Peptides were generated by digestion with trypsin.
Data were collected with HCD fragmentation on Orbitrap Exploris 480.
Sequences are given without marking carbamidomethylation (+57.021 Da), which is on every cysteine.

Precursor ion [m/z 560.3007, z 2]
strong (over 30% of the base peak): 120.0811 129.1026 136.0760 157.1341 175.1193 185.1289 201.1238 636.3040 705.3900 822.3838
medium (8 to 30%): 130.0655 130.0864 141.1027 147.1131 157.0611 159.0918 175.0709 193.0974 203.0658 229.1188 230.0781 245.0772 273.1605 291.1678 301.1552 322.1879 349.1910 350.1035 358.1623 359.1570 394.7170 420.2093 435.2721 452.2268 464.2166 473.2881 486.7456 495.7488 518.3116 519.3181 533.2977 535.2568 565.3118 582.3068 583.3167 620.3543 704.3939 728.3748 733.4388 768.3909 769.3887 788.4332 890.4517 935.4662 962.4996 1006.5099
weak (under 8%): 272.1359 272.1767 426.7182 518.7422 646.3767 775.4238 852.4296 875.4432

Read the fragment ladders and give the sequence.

Precursor: m/z 560.3007; charge: 2+; neutral mass: 1118.587 Da.

Series: y; read from: C-terminus; start: water plus a proton (19.018):
y1 147.1131: +128.0953 = K
y3 349.1910: +202.0779 = a mass that would fit A + M, or D + S, or T + T
y4 464.2166: +115.0256 = D
y5 535.2568: +71.0402 = A
y6 636.3040: +101.0472 = T
y7 822.3838: +186.0798 = W
y8 935.4662: +113.0824 = L/I
y9 1006.5099: +71.0437 = A
From the last y ion to the whole peptide (MH+): 113.08 = L/I

These singly charged ions give only part of the sequence: LALWTAD[202.0779]K. I and L are not distinguished.

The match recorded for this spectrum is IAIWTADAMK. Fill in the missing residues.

- AM: calculated 202.078, observed 202.0779
Peptide mass: 1118.579 Da (calculated).

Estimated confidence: 0.90
Fragment annotation:
m/z 185.1289: b2
m/z 129.1026: y1-H2O
m/z 822.3838: y7
m/z 636.3040: y6
m/z 157.1341: a2
m/z 159.0918: immonium W
m/z 147.1131: y1
m/z 349.1910: y3
m/z 935.4662: y8
m/z 1006.5099: y9
m/z 359.1570: internal TADA
m/z 535.2568: y5
m/z 464.2166: y4
m/z 130.0864: y1-NH3
Probably co-isolated: SDM[+15.9949]WM[+15.9949]IFR/2 at m/z 559.24, with y1 175.1193, b2 203.0658, y2 322.1879, b3 350.1035, y3 435.2721, y4 582.3068, y5 768.3909